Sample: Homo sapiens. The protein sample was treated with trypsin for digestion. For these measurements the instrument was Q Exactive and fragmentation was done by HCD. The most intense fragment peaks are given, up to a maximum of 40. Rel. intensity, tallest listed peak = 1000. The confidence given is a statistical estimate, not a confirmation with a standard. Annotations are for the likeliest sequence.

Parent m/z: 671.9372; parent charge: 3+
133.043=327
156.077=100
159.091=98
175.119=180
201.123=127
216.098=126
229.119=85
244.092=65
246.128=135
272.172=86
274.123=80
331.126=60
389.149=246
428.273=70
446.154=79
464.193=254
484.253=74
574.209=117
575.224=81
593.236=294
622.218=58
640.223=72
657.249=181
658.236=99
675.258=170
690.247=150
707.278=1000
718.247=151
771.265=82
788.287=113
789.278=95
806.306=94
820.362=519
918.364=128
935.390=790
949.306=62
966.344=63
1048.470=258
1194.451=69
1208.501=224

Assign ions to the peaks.
y5 (707.278), y7 (935.390), y6 (820.362), imm. C(cam) (133.043), y4 (593.236), y8 (1048.470), y3 (464.193), internal C[Carbamidomethyl]LD (389.149), y9 (1208.501), b6-H2O (657.249), y1 (175.119), b6 (675.258), y5-NH3 (690.247), internal C[Carbamidomethyl]L-CO (246.128), y7-NH3 (918.364), internal LD-CO (201.123), b2 (216.098), b5 (574.209), b7-H2O (788.287), b6-NH3 (658.236), b7-NH3 (789.278), b7 (806.306), internal LD (229.119), y4-H2O (575.224), internal C[Carbamidomethyl]L (274.123), b4 (446.154), b10 (1194.451), internal DQ (244.092), b8 (966.344), b8-NH3 (949.306), b3 (331.126)

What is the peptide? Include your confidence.
TNDDQTMC[Carbamidomethyl]LDINEC[Carbamidomethyl]ER 0.99